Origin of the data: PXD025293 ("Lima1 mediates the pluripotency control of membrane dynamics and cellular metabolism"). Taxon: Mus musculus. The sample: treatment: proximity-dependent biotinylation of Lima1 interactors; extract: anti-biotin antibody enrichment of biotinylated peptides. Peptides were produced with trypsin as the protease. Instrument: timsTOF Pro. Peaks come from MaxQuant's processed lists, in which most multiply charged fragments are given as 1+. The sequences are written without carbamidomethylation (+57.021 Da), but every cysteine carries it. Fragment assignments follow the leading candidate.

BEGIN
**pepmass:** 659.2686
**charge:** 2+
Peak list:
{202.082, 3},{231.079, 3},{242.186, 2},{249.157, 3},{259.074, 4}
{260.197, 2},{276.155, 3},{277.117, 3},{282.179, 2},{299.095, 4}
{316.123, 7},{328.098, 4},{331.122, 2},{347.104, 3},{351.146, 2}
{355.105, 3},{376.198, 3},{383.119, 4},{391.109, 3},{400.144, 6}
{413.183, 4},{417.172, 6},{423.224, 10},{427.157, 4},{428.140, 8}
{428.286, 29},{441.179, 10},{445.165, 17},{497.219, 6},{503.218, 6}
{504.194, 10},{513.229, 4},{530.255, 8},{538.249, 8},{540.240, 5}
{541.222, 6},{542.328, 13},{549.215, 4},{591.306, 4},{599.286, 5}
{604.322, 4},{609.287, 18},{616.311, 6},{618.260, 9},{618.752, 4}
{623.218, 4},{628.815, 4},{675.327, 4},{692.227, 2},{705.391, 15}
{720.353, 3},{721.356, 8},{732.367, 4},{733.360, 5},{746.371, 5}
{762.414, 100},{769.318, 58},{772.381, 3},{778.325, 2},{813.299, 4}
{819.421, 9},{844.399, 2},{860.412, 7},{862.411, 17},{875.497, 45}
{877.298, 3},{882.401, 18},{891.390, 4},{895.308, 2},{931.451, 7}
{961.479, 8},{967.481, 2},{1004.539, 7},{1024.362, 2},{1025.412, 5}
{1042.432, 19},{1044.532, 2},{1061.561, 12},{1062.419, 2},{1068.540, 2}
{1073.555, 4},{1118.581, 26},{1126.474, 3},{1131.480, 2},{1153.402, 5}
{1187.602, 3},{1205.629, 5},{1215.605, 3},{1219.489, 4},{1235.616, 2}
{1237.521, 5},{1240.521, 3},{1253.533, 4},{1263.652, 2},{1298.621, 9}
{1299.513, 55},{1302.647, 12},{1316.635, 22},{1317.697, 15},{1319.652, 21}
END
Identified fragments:
ion	m/z
y6	769.318
y8	1042.432
y5	609.287
y7	882.401
y3	423.224
y4	538.249
y8-NH3	1025.412
b9-H2O	1153.402
b4	549.215
b2-NH3	259.074
y2	276.155
b7-H2O	877.298
b7	895.308
b8-H2O	1024.362
Possible identities:
* QM[+15.9949]CICADFEK, very strong, 99%
Modified residues: oxidation on M2; Mass error: +2.1 ppm; Intensity explained: 18%; Cleavages seen: 7 of 9; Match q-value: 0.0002; Source protein: Aspartate--tRNA ligase, cytoplasmic (Dars1, Q922B2); Organism: Mus musculus; Residues the ladder does not order: Q1-M2, E9-K10